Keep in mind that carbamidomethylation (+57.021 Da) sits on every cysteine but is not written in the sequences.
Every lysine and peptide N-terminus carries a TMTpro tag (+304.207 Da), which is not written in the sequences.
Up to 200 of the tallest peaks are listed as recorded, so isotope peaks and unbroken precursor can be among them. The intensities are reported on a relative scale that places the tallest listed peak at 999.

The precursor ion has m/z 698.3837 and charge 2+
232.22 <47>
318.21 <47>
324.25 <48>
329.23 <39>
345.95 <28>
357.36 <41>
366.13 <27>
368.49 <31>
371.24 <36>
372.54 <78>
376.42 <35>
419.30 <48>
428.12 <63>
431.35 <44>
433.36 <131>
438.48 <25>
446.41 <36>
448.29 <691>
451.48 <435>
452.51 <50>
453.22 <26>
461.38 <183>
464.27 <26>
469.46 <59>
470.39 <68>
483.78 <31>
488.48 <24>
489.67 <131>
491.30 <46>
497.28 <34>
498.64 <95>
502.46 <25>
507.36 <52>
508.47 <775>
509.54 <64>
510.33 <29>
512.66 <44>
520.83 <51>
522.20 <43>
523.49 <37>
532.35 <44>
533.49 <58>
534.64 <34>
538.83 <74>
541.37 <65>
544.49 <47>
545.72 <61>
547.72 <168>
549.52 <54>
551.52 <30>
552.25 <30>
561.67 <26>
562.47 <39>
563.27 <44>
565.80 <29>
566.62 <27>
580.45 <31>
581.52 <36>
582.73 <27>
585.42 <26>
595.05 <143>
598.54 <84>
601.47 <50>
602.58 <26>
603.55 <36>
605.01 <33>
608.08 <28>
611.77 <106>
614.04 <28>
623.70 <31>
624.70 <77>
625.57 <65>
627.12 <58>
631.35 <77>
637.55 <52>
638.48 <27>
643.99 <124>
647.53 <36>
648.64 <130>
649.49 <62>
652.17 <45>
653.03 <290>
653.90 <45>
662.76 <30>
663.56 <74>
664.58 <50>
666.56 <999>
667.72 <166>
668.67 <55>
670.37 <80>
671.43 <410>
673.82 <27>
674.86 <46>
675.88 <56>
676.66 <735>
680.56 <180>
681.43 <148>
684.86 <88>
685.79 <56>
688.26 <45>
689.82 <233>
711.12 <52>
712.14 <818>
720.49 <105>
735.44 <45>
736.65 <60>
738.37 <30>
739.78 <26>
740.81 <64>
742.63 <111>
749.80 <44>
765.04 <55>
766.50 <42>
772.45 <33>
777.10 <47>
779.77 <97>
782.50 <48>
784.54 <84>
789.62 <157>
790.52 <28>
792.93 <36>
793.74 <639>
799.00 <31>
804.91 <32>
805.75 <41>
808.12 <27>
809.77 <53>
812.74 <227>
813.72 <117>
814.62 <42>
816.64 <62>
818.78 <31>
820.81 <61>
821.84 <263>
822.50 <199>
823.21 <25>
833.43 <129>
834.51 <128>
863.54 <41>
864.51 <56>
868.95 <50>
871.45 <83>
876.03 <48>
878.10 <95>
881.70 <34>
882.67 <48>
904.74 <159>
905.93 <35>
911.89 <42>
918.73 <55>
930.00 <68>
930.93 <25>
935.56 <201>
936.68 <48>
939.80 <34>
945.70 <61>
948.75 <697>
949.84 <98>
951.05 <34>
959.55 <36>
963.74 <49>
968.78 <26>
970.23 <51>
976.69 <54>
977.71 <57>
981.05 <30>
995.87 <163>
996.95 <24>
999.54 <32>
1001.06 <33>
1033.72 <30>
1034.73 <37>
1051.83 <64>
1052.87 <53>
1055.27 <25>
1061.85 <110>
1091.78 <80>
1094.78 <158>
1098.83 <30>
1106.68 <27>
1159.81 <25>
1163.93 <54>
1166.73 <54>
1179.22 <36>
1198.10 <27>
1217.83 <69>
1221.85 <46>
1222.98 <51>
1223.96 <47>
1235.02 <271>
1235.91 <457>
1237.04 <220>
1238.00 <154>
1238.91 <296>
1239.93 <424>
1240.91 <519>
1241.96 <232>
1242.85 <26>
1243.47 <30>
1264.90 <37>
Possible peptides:
1. GVTSAIDLCR (prob. 0.98)
Bond coverage: 5 of 9
Source protein: All trans-polyprenyl-diphosphate synthase PDSS2 (PDSS2, Q86YH6)
Ions assigned: 433.36: a2, 448.29: y3, 461.38: b2, 562.47: b3, 563.27: y4, 676.66: y5, 720.49: b5, 834.51: y7, 935.56: y8, 936.68: y8 isotope, 948.75: b7, 949.84: b7 isotope

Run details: The origin of the sample is Homo sapiens. Recorded for this sample: strain: Ramos; material: cells. The sample was digested using trypsin. Ion dissociation was performed by CID. Fragment m/z values are accurate only to about 0.5.